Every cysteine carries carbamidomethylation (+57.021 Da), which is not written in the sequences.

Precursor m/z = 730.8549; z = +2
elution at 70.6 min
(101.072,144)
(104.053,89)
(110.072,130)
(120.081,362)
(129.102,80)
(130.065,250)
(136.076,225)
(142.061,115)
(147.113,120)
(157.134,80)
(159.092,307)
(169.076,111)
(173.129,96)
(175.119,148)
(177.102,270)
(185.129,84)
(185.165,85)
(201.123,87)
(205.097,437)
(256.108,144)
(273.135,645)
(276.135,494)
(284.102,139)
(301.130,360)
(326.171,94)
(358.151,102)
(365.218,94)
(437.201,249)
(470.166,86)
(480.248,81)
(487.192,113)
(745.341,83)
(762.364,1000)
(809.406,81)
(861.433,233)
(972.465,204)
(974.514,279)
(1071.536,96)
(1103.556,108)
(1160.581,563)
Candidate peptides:
1) NWGELVPIDMMR [0.99]
Mods: none; Precursor error: +0.0 ppm; Cleavages seen: 7 of 11; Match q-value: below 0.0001; Precursor neutral mass: 1459.695 Da; Order taken from the database: N1-W2, P7-D9
Fragment matches:
(101.072,144) unassigned
(104.053,89) imm. M
(110.072,130) unassigned
(120.081,362) unassigned
(129.102,80) unassigned
(130.065,250) unassigned
(136.076,225) unassigned
(142.061,115) unassigned
(147.113,120) unassigned
(157.134,80) unassigned
(159.092,307) imm. W
(169.076,111) unassigned
(173.129,96) unassigned
(175.119,148) y1
(177.102,270) unassigned
(185.129,84) unassigned
(185.165,85) unassigned
(201.123,87) unassigned
(205.097,437) unassigned
(256.108,144) unassigned
(273.135,645) a2
(276.135,494) unassigned
(284.102,139) b2-NH3
(301.130,360) b2
(326.171,94) internal PID
(358.151,102) b3
(365.218,94) unassigned
(437.201,249) y3
(470.166,86) b4-NH3
(480.248,81) unassigned
(487.192,113) b4
(745.341,83) y6-NH3
(762.364,1000) y6
(809.406,81) unassigned
(861.433,233) y7
(972.465,204) unassigned
(974.514,279) y8
(1071.536,96) unassigned
(1103.556,108) y9
(1160.581,563) y10
Further peaks fit a co-eluting peptide: GFALVYDTIDFAK [z=2] - y1 147.113, b2 205.097, b3 276.135, y3 365.218, y4 480.248, y7 809.406, y8 972.465, y9 1071.536

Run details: Peptides were generated by digestion with trypsin. Precursors were fragmented using HCD.